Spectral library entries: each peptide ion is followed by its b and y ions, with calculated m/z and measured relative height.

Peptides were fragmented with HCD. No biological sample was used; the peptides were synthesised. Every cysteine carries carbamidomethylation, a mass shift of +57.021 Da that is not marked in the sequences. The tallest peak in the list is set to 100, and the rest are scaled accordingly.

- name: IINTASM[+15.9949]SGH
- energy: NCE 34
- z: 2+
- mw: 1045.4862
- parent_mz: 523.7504
         mz  I(rel) (%)       label
-----------------------------------
    156.077          54          y1
    213.098          31          y2
    227.175         100          b2
    267.602           1        y5++
    300.130          50          y3
    303.121           1        y6++
    341.218          19          b3
    353.645           4        y7++
    410.666           2        y8++
    442.266           4          b4
    447.166          20          y4
    467.208           2        y9++
    534.198          58          y5
    605.235          39          y6
    706.282          30          y7
    820.325          73          y8
    933.409           9          y9

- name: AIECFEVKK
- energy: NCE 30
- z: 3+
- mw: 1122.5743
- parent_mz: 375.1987
         mz  I(rel) (%)       label
-----------------------------------
    147.113          61          y1
    185.128          34          b2
    187.642           3        y3++
    275.208          83          y2
    314.171           2          b3
    325.697          12        y5++
    374.276          63          y3
    405.713          31        y6++
    470.234          13        y7++
    503.319          56          y4
    526.776           3        y8++
    650.387         100          y5
    810.418          40          y6
    939.460          19          y7

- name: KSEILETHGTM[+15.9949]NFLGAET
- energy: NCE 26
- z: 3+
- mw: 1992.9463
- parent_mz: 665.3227
         mz  I(rel) (%)       label
-----------------------------------
    120.066          51          y1
    173.092           3        b3++
    216.134           4          b2
    249.108          19          y2
    320.145           3          y3
    345.177           2          b3
    377.167           6          y4
    458.261           2          b4
    469.751           2        b8++
    490.251           4          y5
    498.261           2        b9++
    548.785           3       b10++
    571.345           2          b5
    622.303           6       b11++
    637.319           2          y6
    679.324          41       b12++
    700.388           6          b6
    752.859          80       b13++
    809.401          62       b14++
    837.911          99       b15++
    873.430         100       b16++
    937.951          45       b17++

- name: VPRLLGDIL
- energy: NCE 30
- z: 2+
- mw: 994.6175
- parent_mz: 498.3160
         mz  I(rel) (%)       label
-----------------------------------
    132.102          21          y1
    245.186           6          y2
    353.230           2          b3
    376.227          20        b7++
    432.769           2        b8++
    448.782           2        y8++
    466.314           1          b4
    579.398           5          b5
    636.419           2          b6
    751.446         100          b7
    799.504           2          y7
    864.530          34          b8
    896.556           7          y8